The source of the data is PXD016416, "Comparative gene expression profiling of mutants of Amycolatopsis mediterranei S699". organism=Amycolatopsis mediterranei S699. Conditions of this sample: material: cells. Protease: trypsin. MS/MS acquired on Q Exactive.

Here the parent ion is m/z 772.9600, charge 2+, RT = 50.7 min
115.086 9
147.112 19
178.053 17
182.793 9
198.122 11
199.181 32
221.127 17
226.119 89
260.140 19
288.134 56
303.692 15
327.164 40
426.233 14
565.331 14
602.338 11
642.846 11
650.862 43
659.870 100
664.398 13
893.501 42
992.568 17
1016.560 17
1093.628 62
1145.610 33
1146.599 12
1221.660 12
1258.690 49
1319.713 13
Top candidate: LIPQTVTQVFTAVK
Confidence: very strong
Could also be: none in contention
PTMs: none
Elemental formula: C72H121N17O20
Calculated mass: 1543.8974 Da
Precursor mass error: +5.2 ppm
Backbone bonds with an ion: 8 of 13
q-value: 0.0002
Protein: WXG100 family type VII secretion target (RAM_03740, A0A9R0U677)
Taxon: Amycolatopsis mediterranei
Measured neutral mass: 1543.905 Da
Stretches of unproven order: T7-Q8, F10-V13
Ion assignments:
147.112  y1+
565.331  y5+
664.398  y6+
893.501  y8+
992.568  y9+
1093.628  y10+
1221.660  y11+
659.870  y12++
602.338  y11-H2O++
650.862  y12-H2O++
199.181  a2+
198.122  int. PQ-CO
226.119  int. PQ
327.164  int. PQT
426.233  int. PQTV